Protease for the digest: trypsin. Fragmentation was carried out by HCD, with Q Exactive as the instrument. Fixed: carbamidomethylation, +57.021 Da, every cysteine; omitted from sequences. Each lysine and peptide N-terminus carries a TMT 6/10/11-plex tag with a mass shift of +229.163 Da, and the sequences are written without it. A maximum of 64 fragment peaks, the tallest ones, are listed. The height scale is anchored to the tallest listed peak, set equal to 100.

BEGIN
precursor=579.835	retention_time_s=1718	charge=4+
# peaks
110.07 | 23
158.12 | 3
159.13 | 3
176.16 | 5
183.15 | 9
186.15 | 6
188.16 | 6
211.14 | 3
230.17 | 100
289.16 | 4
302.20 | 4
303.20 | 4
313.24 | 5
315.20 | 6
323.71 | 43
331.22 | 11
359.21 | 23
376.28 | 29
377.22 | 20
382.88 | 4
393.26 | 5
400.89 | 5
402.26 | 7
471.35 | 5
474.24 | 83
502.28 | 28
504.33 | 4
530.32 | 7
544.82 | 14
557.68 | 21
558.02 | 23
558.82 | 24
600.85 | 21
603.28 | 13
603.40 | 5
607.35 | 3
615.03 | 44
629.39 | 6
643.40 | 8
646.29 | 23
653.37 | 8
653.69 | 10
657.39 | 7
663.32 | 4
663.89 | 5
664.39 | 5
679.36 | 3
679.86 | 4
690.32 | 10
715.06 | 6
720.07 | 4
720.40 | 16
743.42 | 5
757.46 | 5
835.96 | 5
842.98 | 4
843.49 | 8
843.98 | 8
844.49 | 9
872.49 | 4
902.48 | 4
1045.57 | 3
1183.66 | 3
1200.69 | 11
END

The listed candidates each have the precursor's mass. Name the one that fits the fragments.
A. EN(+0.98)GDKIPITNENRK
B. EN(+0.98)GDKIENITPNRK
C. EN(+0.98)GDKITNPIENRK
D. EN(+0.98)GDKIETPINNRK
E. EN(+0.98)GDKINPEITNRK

Answer: A, EN(+0.98)GDKIPITNENRK. b and y ion matches: 16 for A, 14 for B, 14 for C, 14 for D and 14 for E.

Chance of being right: 99%
Interpreted peaks: 376.28: y1, 323.71: y3²⁺, 1200.69: y8, 600.85: y8²⁺, 657.39: y9²⁺, 557.68: y10³⁺, 615.03: y12³⁺, 653.37: y13³⁺, 359.21: b1, 474.24: b2, 646.29: b4, 502.28: b5²⁺, 558.82: b6²⁺, 607.35: b7²⁺, 663.89: b8²⁺, 835.96: b11²⁺, 629.39: y3-NH3, 315.20: y3-NH3²⁺, 1183.66: y8-NH3, 331.22: a1, 183.15: IP-CO internal, 211.14: IP internal, 471.35: KI internal, 530.32: GDK internal, 643.40: GDKI internal, 230.17: cleaved tag, 558.02: y10³⁺ iso1, 664.39: b8²⁺ iso1